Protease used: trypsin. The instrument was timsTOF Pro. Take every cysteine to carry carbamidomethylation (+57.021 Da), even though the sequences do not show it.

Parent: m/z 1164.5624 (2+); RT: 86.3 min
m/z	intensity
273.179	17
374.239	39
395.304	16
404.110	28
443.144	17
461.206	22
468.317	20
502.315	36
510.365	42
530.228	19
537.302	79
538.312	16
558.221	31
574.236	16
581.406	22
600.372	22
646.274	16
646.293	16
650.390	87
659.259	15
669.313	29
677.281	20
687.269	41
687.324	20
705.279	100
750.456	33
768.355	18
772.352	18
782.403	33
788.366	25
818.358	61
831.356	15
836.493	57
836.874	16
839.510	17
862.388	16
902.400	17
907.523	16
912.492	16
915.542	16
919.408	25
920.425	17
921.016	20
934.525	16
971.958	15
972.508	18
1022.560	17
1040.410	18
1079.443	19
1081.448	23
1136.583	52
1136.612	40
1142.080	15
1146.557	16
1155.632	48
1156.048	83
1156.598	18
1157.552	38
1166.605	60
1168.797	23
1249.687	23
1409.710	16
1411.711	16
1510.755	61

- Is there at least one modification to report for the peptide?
  Negative.

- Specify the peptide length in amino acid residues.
  A total of 20 residues.

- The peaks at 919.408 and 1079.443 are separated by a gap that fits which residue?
  With a residue mass of 160.031, cysteine (C) with carbamidomethylation matches the gap of 160.035.

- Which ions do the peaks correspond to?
  y3 +NLK = 374.24 | y4 +Y = 537.30 | y5 +L = 650.39 | y7 +SV = 836.49 | y8 +A = 907.52 | y9 +D = 1022.56 | y10 +N = 1136.58 | y11 +L = 1249.69 | y12 +C = 1409.71 | y13 +T = 1510.76 | b6 = 705.28 | b7 +L = 818.36 | b8 +T = 919.41 | b9 +C = 1079.44 | b5-18 = 558.22 | b6-18 = 687.27 | a6 = 677.28 | precursor-17^2+ = 1156.05 | internal MSEL = 461.21

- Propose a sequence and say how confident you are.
  IEDMSELTCLNDASVLYNLK
Chance of being right: 99%
Close rivals: none in contention

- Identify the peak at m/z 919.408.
  m/z 919.408 is due to b8, that is, the first 8 residues (IEDMSELT), charge 1+.

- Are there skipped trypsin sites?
  None.

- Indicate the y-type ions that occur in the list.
  y3, y4, y5, y7, y8, y9, y10, y11, y12 and y13.